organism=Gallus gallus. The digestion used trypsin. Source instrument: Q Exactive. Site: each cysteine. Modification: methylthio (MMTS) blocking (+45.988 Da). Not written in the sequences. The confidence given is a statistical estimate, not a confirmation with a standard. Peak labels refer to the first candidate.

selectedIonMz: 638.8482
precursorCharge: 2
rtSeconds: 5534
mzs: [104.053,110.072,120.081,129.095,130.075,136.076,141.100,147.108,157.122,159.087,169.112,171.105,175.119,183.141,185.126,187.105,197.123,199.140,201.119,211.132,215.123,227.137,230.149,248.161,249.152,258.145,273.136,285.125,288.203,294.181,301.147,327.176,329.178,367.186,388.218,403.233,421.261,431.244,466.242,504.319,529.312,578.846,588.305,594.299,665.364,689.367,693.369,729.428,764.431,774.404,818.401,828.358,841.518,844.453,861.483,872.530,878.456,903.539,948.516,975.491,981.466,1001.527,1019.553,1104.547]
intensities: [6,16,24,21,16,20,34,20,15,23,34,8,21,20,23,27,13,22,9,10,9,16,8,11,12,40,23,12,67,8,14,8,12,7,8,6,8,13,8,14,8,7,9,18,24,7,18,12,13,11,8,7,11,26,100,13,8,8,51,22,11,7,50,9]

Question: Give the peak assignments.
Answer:
175.119	y1
288.203	y2
403.233	y3
665.364	y5
764.431	y6
861.483	y7
431.244	y7 2+
948.516	y8
1019.553	y9
258.145	b3
844.453	y7-NH3
230.149	a3
136.076	Y immonium

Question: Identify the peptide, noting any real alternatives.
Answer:
1) SGIASPVYVDLR (99%)
Likely interfering peptide: HTQVQVLPESGETPLFK (3+), giving y2 294.181, b4 466.242, y4 504.319, b5 594.299, b6 693.369